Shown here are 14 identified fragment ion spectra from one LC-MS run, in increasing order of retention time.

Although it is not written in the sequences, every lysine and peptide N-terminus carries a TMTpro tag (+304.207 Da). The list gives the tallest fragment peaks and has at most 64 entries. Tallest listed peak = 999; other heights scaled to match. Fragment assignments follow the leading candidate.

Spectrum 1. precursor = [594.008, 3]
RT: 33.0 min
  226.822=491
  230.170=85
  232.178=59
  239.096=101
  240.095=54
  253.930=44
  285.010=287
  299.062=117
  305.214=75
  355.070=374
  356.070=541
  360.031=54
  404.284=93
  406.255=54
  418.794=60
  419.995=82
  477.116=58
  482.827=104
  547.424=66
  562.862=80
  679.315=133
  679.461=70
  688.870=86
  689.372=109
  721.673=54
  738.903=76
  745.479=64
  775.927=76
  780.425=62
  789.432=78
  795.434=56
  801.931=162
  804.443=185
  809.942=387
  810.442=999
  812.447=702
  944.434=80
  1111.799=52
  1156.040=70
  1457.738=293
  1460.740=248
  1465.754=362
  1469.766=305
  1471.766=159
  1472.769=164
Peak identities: 305.214 -> intact tag | 404.284 -> b1 | 418.794 -> b2++ | 482.827 -> b3++ | 679.315 -> y5 | 688.870 -> y8++ | 689.372 -> y8++ isotope | 944.434 -> y7
Best hit: VKQHNNFER
Conf.: fairly high
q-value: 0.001 | From protein: Chaperone protein DnaJ (dnaJ, Q6MNG0) | Location: 258-266 | Neutral mass: 1779.002 Da

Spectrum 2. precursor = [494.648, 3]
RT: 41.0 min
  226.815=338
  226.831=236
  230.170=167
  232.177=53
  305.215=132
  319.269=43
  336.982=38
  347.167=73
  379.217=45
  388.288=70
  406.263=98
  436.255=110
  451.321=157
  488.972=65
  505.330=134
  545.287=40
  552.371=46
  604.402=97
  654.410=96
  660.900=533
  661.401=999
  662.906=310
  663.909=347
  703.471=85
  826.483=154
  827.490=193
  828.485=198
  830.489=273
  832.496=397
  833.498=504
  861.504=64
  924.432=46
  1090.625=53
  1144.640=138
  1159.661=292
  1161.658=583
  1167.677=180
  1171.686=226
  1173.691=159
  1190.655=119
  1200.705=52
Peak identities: 305.215 -> intact tag | 347.167 -> y3 | 406.263 -> b1 | 488.972 -> precursor-NH3+++ | 505.330 -> b2 | 604.402 -> b3 | 654.410 -> b7++ | 703.471 -> b4 | 861.504 -> y5-NH3
Best hit: TVVVKGDR
Conf.: fairly high
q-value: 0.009 | From protein: Uncharacterized protein (Bd2533, Q6MK77) | Location: 84-91 | Neutral mass: 1480.922 Da

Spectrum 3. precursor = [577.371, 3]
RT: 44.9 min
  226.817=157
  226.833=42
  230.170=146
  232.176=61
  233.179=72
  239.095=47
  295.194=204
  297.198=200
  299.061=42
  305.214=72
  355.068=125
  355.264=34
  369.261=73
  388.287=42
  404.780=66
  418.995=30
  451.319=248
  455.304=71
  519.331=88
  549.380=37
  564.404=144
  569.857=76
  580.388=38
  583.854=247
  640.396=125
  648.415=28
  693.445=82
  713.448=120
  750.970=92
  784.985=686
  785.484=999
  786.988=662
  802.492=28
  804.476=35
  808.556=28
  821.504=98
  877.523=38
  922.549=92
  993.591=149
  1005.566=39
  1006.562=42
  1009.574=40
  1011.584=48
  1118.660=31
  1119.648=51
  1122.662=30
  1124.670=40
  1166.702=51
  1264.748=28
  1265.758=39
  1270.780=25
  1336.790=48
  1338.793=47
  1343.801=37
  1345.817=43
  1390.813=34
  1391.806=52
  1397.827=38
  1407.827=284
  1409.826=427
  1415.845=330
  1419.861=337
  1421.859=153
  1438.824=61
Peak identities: 305.214 -> intact tag | 369.261 -> b1++ | 404.780 -> b2++ | 451.319 -> y1 | 455.304 -> b3++ | 519.331 -> b4++ | 564.404 -> y2 | 583.854 -> b5++ | 640.396 -> b6++ | 693.445 -> y3 | 804.476 -> y4-NH3 | 808.556 -> b2 | 821.504 -> y4 | 922.549 -> y5 | 993.591 -> y6 | 1166.702 -> b5
Best hit: KATQELK
Conf.: high
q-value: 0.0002 | From protein: DNA 3'-5' helicase (Bd3139, Q6MIL6) | Location: 30-36 | Neutral mass: 1729.091 Da

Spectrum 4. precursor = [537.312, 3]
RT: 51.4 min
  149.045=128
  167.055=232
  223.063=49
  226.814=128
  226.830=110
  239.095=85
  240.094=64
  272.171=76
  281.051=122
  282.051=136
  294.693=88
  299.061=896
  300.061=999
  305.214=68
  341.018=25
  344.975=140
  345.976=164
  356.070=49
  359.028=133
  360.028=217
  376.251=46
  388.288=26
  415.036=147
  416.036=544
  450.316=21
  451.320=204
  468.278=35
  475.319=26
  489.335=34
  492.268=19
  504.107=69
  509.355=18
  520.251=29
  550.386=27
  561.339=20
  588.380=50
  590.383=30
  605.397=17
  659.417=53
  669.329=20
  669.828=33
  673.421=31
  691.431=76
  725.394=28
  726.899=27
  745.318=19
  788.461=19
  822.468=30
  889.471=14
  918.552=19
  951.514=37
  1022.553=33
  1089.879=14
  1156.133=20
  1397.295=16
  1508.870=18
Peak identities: 294.693 -> y2++ | 305.214 -> intact tag | 376.251 -> b1 | 451.320 -> y1 | 489.335 -> b2 | 588.380 -> y2 | 590.383 -> b3 | 659.417 -> y3 | 673.421 -> b4-H2O | 691.431 -> b4 | 788.461 -> y4 | 822.468 -> b5 | 951.514 -> b6 | 1022.553 -> b7
Best hit: ALTTMEAHK
Conf.: fairly high
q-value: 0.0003 | From protein: Putative soluble lytic transglycosylase (mltE, Q6MNV6) | Location: 109-117 | Neutral mass: 1608.914 Da

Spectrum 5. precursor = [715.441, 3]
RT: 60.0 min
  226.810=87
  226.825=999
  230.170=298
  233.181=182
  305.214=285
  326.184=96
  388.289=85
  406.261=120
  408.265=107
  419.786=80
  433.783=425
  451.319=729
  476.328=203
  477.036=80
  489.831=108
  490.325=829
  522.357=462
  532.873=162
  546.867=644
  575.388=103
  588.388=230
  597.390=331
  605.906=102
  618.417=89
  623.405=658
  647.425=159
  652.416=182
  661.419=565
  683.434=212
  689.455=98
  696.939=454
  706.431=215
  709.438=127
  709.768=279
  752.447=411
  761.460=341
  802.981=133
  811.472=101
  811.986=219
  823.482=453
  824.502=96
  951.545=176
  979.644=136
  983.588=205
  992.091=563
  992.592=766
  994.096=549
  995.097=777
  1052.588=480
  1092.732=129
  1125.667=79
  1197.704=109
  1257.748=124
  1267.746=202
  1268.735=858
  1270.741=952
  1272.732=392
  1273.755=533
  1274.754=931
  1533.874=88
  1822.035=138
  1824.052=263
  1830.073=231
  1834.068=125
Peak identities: 305.214 -> intact tag | 433.783 -> b2++ | 451.319 -> y1 | 490.325 -> b3++ | 522.357 -> y2 | 546.867 -> b4++ | 588.388 -> b5-H2O++ | 597.390 -> b5++ | 623.405 -> y3 | 652.416 -> b6-H2O++ | 661.419 -> b6++ | 696.939 -> b7++ | 709.438 -> precursor-H2O+++ | 709.768 -> precursor-NH3+++ | 752.447 -> y4 | 761.460 -> b8++ | 802.981 -> b9-H2O++ | 811.986 -> b9++ | 823.482 -> y5 | 951.545 -> y6 | 979.644 -> b3 | 1052.588 -> y7 | 1092.732 -> b4
Best hit: KELITQAETAK
Conf.: high
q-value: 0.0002 | From protein: Serine--tRNA ligase (serS, Q6MRK1) | Location: 46-56 | Neutral mass: 2143.301 Da

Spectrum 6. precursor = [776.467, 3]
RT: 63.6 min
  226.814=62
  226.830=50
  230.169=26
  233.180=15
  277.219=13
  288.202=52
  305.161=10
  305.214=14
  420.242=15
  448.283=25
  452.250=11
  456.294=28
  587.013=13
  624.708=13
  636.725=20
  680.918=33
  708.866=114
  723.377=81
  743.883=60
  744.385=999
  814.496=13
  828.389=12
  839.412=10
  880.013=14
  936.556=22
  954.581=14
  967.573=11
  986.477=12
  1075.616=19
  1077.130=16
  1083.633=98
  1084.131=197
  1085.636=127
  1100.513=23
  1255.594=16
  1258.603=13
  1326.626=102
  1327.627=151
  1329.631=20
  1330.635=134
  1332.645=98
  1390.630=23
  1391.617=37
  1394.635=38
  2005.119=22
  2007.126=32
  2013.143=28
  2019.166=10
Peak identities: 305.214 -> intact tag | 420.242 -> b1 | 456.294 -> y4 | 636.725 -> y11+++ | 680.918 -> y9++ | 814.496 -> b6++ | 880.013 -> b7++ | 936.556 -> b8++ | 954.581 -> y11++ | 967.573 -> b3 | 1077.130 -> b11++
Best hit: DKDKEVMLPLAR
Conf.: fairly high
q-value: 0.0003 | From protein: Carbamoyl-phosphate synthase (carB, Q6MPJ5) | Location: 942-953 | Neutral mass: 2326.379 Da

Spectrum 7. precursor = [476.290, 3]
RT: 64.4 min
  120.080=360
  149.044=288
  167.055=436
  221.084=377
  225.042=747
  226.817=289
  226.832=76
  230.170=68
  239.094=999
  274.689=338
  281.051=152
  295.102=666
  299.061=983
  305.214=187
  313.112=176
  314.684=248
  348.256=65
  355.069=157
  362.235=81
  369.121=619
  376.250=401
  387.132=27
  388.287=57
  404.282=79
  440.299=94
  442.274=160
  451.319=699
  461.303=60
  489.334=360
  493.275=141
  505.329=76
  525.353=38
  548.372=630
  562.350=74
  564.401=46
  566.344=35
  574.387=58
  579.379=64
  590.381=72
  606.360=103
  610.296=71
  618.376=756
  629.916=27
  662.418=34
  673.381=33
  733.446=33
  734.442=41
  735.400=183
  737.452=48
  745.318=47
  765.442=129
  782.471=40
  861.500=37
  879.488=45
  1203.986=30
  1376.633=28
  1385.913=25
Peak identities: 120.080 -> Imm-F | 274.689 -> y2++ | 305.214 -> intact tag | 348.256 -> a1 | 376.250 -> b1 | 451.319 -> y1 | 489.334 -> b2 | 548.372 -> y2 | 590.381 -> a3 | 618.376 -> b3 | 662.418 -> y3 | 737.452 -> a4 | 765.442 -> b4 | 879.488 -> b5
Best hit: ALEFNPK
Conf.: high
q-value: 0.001 | Neutral mass: 1425.848 Da

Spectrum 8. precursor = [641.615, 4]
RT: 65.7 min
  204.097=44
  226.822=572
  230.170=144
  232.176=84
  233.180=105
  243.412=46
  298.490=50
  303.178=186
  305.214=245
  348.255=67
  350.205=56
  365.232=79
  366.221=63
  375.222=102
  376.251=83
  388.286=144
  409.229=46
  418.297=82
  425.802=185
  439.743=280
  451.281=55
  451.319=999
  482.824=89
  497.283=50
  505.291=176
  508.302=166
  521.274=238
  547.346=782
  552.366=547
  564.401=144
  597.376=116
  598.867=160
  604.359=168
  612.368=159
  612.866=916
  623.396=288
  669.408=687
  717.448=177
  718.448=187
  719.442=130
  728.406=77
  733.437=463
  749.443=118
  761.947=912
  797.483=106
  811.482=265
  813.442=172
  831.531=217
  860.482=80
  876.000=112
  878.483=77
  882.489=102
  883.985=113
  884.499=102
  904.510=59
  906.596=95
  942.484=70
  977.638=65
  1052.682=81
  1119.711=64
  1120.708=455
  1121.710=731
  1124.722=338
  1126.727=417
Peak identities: 305.214 -> intact tag | 350.205 -> y3++ | 418.297 -> b1 | 425.802 -> b2++ | 451.319 -> y1 | 482.824 -> b3++ | 547.346 -> b4++ | 552.366 -> y2 | 612.866 -> b5++ | 669.408 -> b6++ | 733.437 -> b7++ | 749.443 -> y5-CH4SO | 761.947 -> b8++ | 811.482 -> b9++ | 813.442 -> y5 | 876.000 -> b10++ | 878.483 -> y6-CH4SO | 904.510 -> b11++ | 942.484 -> y6
Best hit: IKNEMLQGVEGGM(ox)TK
Conf.: high
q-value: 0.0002 | From protein: Aconitate hydratase (acnA, Q6MIH9) | Location: 729-743 | Neutral mass: 2562.431 Da

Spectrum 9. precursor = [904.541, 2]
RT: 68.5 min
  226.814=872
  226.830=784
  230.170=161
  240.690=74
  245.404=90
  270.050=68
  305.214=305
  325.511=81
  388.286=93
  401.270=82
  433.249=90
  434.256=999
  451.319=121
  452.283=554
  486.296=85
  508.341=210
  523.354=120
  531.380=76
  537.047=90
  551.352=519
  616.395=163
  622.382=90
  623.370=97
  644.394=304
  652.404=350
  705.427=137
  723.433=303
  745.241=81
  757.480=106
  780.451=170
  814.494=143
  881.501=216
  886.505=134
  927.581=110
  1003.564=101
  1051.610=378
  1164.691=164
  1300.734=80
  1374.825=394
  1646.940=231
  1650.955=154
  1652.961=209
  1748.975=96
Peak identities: 305.214 -> intact tag | 434.256 -> b1 | 451.319 -> y1 | 508.341 -> y2 | 616.395 -> a3 | 622.382 -> y3 | 644.394 -> b3 | 705.427 -> y4-H2O | 723.433 -> y4 | 757.480 -> b4 | 780.451 -> y5 | 814.494 -> b5 | 881.501 -> y6 | 927.581 -> b6 | 1051.610 -> y8 | 1164.691 -> y9 | 1300.734 -> b10 | 1374.825 -> y11
Best hit: EPIIGLTGTNGK
Conf.: high
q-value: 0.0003 | From protein: UDP-N-acetylmuramoylalanine--D-glutamate ligase (murD, Q6MIF8) | Location: 113-124 | Neutral mass: 1807.067 Da

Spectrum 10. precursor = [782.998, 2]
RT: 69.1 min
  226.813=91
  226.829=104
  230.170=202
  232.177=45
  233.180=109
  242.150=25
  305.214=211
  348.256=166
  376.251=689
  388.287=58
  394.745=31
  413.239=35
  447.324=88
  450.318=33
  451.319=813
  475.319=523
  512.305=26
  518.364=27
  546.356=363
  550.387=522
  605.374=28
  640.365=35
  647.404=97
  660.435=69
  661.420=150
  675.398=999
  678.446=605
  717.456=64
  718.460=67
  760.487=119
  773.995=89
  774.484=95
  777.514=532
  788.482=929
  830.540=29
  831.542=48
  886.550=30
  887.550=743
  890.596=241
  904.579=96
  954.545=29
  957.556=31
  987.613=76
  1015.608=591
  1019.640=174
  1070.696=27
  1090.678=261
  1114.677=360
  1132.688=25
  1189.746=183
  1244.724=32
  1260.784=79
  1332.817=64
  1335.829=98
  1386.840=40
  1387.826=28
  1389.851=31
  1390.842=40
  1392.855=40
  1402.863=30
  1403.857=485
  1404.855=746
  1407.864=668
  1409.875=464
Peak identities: 305.214 -> intact tag | 348.256 -> a1 | 376.251 -> b1 | 413.239 -> int(VAEI) | 447.324 -> a2 | 451.319 -> y1 | 475.319 -> b2 | 518.364 -> a3 | 546.356 -> b3 | 550.387 -> y2 | 647.404 -> a4 | 660.435 -> y3-H2O | 661.420 -> y3-NH3 | 675.398 -> b4 | 678.446 -> y3 | 760.487 -> y4-NH3 | 773.995 -> precursor-H2O++ | 774.484 -> precursor-NH3++ | 777.514 -> y4 | 788.482 -> b5 | 887.550 -> b6 | 890.596 -> y5 | 987.613 -> a7 | 1015.608 -> b7 | 1019.640 -> y6 | 1090.678 -> y7 | 1114.677 -> b8 | 1189.746 -> y8
Best hit: AVAEIVQVK
Conf.: high
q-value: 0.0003 | From protein: DNA gyrase subunit A (gyrA, Q6MRR7) | Location: 246-254 | Neutral mass: 1563.981 Da

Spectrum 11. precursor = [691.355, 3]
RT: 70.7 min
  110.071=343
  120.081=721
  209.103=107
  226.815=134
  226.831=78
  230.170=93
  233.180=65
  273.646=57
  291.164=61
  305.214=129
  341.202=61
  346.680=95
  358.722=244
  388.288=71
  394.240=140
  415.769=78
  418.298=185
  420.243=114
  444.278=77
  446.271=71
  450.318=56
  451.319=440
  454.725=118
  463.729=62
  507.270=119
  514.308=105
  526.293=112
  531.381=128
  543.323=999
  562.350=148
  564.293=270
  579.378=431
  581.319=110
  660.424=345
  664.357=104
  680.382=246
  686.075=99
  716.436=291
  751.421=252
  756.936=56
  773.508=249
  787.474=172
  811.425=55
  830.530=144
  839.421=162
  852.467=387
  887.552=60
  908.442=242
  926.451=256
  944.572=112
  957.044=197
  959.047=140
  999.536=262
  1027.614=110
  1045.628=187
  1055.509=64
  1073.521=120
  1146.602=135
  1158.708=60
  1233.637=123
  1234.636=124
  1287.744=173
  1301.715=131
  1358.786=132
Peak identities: 110.071 -> Imm-H | 120.081 -> Imm-F | 209.103 -> int(AH) | 305.214 -> intact tag | 420.243 -> b1 | 446.271 -> y4 | 507.270 -> b2 | 526.293 -> y5-NH3 | 543.323 -> y5 | 564.293 -> b3 | 680.382 -> y6 | 751.421 -> y7 | 811.425 -> a5 | 839.421 -> b5 | 852.467 -> y8 | 908.442 -> b6-H2O | 926.451 -> b6 | 999.536 -> y9 | 1055.509 -> b7-H2O | 1073.521 -> b7 | 1146.602 -> y10 | 1233.637 -> y11 | 1234.636 -> y11 isotope
Best hit: DSGQFSFFTAHPGITR
Conf.: high
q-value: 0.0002 | From protein: Capsular polysaccharide synthesis enzyme Cap5F (capF, Q6MME1) | Location: 267-282 | Neutral mass: 2071.043 Da
Looks chimeric with: LLEIGGGTLEAHQK/3 at m/z 692.08, with 451.319 -> y1 | 531.381 -> b2 | 579.378 -> y2 | 660.424 -> b3 | 716.436 -> y3 | 773.508 -> b4 | 787.474 -> y4 | 830.530 -> b5 | 887.552 -> b6 | 944.572 -> b7 | 1158.708 -> b9 | 1287.744 -> b10 | 1301.715 -> y10 | 1358.786 -> b11

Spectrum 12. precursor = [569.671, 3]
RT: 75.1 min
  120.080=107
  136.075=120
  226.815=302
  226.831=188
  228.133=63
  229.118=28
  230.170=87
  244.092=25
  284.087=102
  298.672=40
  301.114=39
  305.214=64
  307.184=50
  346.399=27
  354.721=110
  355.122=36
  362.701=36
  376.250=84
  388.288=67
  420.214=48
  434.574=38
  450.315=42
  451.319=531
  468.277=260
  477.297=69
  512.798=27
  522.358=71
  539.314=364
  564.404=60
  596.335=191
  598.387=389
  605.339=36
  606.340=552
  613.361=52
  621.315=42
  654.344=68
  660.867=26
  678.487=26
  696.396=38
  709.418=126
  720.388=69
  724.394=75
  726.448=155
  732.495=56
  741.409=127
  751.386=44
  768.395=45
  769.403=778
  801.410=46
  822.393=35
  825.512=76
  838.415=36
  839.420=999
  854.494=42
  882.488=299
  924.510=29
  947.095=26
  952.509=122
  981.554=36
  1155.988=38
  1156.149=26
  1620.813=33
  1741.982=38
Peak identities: 120.080 -> Imm-F | 136.075 -> Imm-Y | 228.133 -> int(VQ) | 305.214 -> intact tag | 376.250 -> b1 | 451.319 -> y1 | 477.297 -> b2 | 598.387 -> y2 | 606.340 -> b3 | 709.418 -> y3-NH3 | 726.448 -> y3 | 741.409 -> a4 | 751.386 -> b4-H2O | 769.403 -> b4 | 825.512 -> y4 | 854.494 -> a5 | 882.488 -> b5 | 981.554 -> b6
Best hit: ATEYIVQFK
Conf.: high
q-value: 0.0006 | From protein: Subtilisin-like serine protease (Bd2321, Q6MKR4) | Location: 54-62 | Neutral mass: 1705.991 Da

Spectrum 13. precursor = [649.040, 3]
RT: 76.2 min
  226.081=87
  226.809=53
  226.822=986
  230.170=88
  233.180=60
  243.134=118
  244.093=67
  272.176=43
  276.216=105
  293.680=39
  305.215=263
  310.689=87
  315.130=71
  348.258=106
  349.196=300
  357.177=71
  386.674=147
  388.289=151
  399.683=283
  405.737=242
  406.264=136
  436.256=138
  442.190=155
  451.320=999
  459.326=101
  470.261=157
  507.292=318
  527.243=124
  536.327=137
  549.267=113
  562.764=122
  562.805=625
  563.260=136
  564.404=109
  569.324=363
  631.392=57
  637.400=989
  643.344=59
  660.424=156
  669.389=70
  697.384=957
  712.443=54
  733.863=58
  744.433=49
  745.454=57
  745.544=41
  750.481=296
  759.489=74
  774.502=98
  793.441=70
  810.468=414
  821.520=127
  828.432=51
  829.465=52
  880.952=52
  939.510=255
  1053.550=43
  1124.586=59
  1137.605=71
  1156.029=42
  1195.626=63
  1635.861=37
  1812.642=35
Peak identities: 226.081 -> int(EN-H2O) | 243.134 -> int(IE) | 244.093 -> int(EN) | 305.215 -> intact tag | 310.689 -> y2-NH3++ | 315.130 -> int(ENA) | 357.177 -> int(IEN) | 406.264 -> b1 | 451.320 -> y1 | 569.324 -> b2 | 637.400 -> y2 | 669.389 -> a3 | 697.384 -> b3 | 750.481 -> y3 | 793.441 -> b4-NH3 | 810.468 -> b4 | 821.520 -> y4 | 939.510 -> b5 | 1053.550 -> b6 | 1124.586 -> b7 | 1195.626 -> b8
Best hit: TYQIENAALWK
Conf.: high
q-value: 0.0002 | From protein: Hydrolase, haloacid dehalogenase-like family (Bd2040, Q6MLH1) | Location: 44-54 | Neutral mass: 1944.098 Da

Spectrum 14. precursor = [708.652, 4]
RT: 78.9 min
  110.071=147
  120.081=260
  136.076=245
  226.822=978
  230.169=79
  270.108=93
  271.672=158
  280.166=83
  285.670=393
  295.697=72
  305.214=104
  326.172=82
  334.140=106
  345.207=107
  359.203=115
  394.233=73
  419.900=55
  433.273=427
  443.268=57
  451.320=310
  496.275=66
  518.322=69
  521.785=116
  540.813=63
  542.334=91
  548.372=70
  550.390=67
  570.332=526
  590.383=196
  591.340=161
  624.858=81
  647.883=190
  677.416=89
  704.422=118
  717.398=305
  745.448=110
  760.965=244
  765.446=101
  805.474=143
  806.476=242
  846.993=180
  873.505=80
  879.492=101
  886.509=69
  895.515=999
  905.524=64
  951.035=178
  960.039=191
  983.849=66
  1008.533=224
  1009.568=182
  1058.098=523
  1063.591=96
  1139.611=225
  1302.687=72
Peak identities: 110.071 -> Imm-H | 120.081 -> Imm-F | 270.108 -> int(PGD) | 285.670 -> b2++ | 305.214 -> intact tag | 326.172 -> int(PVE) | 359.203 -> b3++ | 433.273 -> b1 | 496.275 -> int(PGDLL) | 521.785 -> b6++ | 540.813 -> y11++ | 542.334 -> a2 | 570.332 -> b2 | 591.340 -> y12++ | 647.883 -> y13++ | 704.422 -> y14++ | 717.398 -> b3 | 760.965 -> y15++ | 846.993 -> y17++ | 895.515 -> y18++ | 905.524 -> y9-NH3 | 951.035 -> y19-H2O++ | 960.039 -> y19++ | 1009.568 -> y20++ | 1058.098 -> y21++ | 1063.591 -> y11-NH3 | 1139.611 -> b7
Best hit: QHFPVEPGDLLLTGTPAGVGPIRR
Conf.: high
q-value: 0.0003 | From protein: Fumarylacetoacetase-like C-terminal domain-containing protein (Bd1253, Q6MNK0) | Location: 153-176 | Neutral mass: 2830.579 Da

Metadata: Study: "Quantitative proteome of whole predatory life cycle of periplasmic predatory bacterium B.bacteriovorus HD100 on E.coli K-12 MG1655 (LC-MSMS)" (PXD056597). Derived from Bdellovibrio bacteriovorus HD100. Conditions of this sample: strain: HD100 and K-12 MG1655; material: cell pellet; genotype: wild type; medium: Ca/HEPES buffer. The sample was digested using trypsin. MS used: Orbitrap Fusion Lumos.